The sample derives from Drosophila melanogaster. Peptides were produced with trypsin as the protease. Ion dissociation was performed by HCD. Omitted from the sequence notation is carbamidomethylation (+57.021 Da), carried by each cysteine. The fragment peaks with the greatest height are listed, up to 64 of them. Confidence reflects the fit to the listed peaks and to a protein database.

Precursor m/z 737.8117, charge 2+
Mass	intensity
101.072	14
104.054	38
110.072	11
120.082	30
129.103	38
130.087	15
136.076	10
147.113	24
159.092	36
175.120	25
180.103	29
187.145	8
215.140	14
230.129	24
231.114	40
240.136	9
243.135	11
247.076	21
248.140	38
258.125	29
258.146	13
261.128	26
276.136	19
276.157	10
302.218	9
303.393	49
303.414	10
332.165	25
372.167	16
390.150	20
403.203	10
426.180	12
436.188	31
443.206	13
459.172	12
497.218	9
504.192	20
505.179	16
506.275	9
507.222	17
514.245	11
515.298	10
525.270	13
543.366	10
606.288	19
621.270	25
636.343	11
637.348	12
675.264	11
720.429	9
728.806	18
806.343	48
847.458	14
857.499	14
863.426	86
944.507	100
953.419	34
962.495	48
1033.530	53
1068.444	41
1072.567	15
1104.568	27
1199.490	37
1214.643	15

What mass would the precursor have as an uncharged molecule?
Mass (neutral) 1473.609 Da, computed as (m/z − 1.00728) × 2.

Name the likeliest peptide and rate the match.
QFMDFGQNACEK - confident

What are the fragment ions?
[(101.072, "a1"), (104.054, "Imm-M"), (120.082, "Imm-F"), (129.103, "y1-H2O"), (130.087, "y1-NH3"), (147.113, "y1"), (248.140, "a2"), (258.125, "b2-H2O"), (258.146, "y2-H2O"), (276.136, "b2"), (276.157, "y2"), (390.150, "b3-NH3"), (436.188, "y3"), (504.192, "b4-H2O"), (505.179, "b4-NH3"), (507.222, "y4"), (621.270, "y5"), (728.806, "p-H2O²⁺"), (806.343, "y7"), (953.419, "y8"), (1068.444, "y9"), (1199.490, "y10")]
Likely also present: ANWAAVGSLSTNER, charge 2, m/z 738.37; its peaks: y1 175.120, b3 372.167, b4 443.206, b5 514.245, y5 606.288, y8 863.426, y9 962.495, y10 1033.530, y11 1104.568